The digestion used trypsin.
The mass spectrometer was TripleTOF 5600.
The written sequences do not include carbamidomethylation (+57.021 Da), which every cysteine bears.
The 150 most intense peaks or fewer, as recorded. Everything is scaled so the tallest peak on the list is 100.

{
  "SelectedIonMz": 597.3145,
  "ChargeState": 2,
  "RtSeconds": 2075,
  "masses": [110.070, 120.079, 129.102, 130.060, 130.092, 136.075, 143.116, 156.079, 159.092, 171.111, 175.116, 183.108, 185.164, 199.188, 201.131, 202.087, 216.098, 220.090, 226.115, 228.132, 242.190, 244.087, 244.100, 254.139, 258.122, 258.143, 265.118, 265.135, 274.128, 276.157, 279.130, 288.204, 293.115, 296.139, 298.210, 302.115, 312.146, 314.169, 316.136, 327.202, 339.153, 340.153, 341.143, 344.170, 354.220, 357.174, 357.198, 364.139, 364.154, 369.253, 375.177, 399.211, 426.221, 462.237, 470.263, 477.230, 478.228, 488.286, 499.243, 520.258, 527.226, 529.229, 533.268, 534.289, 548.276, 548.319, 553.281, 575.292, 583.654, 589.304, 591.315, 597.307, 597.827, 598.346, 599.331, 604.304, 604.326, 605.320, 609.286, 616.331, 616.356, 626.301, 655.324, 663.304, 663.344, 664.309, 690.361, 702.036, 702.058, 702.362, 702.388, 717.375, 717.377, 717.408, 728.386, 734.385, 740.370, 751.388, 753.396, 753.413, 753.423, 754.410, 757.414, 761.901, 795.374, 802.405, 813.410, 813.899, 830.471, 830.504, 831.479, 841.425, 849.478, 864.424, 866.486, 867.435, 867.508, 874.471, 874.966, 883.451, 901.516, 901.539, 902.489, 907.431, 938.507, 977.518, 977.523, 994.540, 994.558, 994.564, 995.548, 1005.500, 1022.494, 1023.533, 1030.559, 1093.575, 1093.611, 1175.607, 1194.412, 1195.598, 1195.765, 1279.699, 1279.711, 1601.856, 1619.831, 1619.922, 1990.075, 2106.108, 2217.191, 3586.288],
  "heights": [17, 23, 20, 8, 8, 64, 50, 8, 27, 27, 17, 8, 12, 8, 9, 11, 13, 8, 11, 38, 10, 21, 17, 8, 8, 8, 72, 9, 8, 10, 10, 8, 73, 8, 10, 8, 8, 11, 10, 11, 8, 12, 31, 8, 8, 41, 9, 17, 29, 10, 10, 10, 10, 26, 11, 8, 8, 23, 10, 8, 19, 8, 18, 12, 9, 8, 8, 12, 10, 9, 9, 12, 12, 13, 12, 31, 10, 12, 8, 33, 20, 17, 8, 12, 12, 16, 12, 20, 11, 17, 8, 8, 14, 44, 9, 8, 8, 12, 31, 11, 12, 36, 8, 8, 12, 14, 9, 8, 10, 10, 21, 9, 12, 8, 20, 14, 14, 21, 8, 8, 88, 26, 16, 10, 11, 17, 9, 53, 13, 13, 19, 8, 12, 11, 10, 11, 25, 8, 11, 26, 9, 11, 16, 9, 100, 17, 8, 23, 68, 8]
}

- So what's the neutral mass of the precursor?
  It is 1192.614 Da, since (m/z − 1.00728) × 2 gives that value.

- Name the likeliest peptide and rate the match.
  YEALIAAWEK
Probability correct: 99%

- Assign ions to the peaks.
  y2 276.157, y3 462.237, y4 533.268, y5 604.304, y6 717.408, y7 830.471, y8 901.516, y9 1030.559, b2 293.115, b3 364.154, b4 477.230, y1-H2O 129.102, y2-H2O 258.143, a2 265.118, int. ALI 298.210, int. EAL 314.169, int. ALIA 369.253, immonium Y 136.075, immonium W 159.092

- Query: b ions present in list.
  b2, b3 and b4.

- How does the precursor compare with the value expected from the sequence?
  Error in ppm: +1.4 (calculated m/z 597.3137).

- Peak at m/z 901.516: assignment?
  m/z 901.516 is assigned as y8, that is, the last 8 residues (ALIAAWEK), charge 1+.